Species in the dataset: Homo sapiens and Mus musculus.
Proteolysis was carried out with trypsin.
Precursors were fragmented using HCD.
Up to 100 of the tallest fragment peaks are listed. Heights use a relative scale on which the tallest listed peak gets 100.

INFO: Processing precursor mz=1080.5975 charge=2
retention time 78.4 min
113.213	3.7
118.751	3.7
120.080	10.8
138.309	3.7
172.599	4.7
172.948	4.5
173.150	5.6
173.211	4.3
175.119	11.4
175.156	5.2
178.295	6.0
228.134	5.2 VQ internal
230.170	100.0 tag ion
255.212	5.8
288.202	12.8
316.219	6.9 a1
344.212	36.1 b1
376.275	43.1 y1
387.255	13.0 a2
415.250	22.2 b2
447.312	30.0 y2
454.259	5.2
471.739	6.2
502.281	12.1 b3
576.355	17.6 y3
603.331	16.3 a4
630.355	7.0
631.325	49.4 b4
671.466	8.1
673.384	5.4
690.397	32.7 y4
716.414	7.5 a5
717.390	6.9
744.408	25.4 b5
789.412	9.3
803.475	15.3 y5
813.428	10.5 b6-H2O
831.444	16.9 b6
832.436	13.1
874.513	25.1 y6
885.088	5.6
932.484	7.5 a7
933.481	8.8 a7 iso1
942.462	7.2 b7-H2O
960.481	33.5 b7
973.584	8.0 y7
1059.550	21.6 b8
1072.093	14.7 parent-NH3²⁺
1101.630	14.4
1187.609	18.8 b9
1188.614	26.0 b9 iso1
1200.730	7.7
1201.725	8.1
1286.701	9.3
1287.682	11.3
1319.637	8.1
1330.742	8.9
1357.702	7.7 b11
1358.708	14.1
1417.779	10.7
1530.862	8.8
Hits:
#1 (tmt)-NASELSEVQVALNEAK(tmt): 0.99
Share of listed intensity explained: 72%; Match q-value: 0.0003; Order not fixed by the main ion series: none